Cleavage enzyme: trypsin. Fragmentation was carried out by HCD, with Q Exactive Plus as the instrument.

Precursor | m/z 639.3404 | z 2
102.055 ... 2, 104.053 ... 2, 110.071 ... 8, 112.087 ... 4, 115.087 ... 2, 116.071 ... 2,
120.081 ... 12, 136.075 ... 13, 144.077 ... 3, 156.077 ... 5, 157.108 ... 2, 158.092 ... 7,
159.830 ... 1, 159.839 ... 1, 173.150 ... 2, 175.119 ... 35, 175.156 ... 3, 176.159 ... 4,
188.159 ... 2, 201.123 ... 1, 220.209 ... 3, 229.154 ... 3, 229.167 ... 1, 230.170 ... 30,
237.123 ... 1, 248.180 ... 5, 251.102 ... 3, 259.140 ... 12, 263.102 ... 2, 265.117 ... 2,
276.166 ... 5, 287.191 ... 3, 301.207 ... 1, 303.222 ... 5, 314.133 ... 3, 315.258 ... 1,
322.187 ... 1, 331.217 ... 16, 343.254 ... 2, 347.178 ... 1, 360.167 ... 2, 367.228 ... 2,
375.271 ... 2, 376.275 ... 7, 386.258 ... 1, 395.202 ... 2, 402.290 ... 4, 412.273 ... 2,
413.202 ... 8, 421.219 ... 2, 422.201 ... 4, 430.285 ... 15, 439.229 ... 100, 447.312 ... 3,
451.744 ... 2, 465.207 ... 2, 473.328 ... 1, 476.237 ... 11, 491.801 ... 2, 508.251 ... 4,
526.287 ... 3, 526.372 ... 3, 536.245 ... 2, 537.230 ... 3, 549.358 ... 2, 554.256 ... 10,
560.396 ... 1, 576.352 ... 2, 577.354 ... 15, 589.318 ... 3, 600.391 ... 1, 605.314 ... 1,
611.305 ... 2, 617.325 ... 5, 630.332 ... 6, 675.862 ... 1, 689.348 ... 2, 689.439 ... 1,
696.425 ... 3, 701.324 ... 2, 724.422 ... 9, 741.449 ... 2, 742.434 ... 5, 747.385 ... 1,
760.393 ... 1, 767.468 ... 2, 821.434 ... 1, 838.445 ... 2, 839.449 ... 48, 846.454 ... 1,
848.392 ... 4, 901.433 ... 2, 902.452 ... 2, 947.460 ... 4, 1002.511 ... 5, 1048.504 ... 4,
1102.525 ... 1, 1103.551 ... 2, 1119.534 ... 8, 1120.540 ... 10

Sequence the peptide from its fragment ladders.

The precursor is at m/z 639.3404, its charge is 2+, and its neutral mass is 1276.666 Da.

The y-ion series, read from the C-terminus, with a start of 19.018 (water plus a proton):
y1 175.119: +156.101 = R
y2 276.166: +101.047 = T
y3 439.229: +163.063 = Y
y4 554.256: +115.027 = a gap consistent with D
y5 701.324: +147.068 = F
y6 848.392: +147.068 = F
y7 947.460: +99.068 = V
Remainder from the last y ion to MH+: 330.21 = T with the terminal +229.16

The b series goes from the N-terminus, and its starting value is a proton (1.007):
b1 331.217: +330.210 = T with the terminal +229.16
b2 430.285: +99.068 = V
b3 577.354: +147.069 = F
b4 724.422: +147.068 = F
b5 839.449: +115.027 = a gap consistent with D
b6 1002.511: +163.062 = Y
b7 1103.551: +101.040 = T
Gap from the last b ion to MH+ - H2O: 156.11 = R

From these steps alone: (tmt)-TVFF[115.027 Da]YTR.

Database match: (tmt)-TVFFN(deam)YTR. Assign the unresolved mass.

N(deam) accounts for the 115.027 gap (calc. 115.027).
Calculated mass 1276.665 Da; observed 1276.666 Da.

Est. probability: 99%
Fragment matches: [(112.09, "immonium R-NH3"), (120.08, "immonium F"), (136.08, "immonium Y"), (157.11, "y1-H2O"), (158.09, "y1-NH3"), (175.12, "y1"), (230.17, "intact tag"), (237.12, "internal YT-CO"), (259.14, "y2-NH3"), (263.10, "internal FN(deam)"), (265.12, "internal YT"), (276.17, "y2"), (303.22, "a1"), (331.22, "b1"), (402.29, "a2"), (412.27, "b2-H2O"), (421.22, "y3-H2O"), (422.20, "y3-NH3"), (430.29, "b2"), (439.23, "y3"), (536.25, "y4-H2O"), (537.23, "y4-NH3"), (549.36, "a3"), (554.26, "y4"), (577.35, "b3"), (630.33, "p-H2O++"), (696.43, "a4"), (701.32, "y5"), (724.42, "b4"), (821.43, "b5-H2O"), (839.45, "b5"), (848.39, "y6"), (947.46, "y7"), (1002.51, "b6"), (1103.55, "b7")]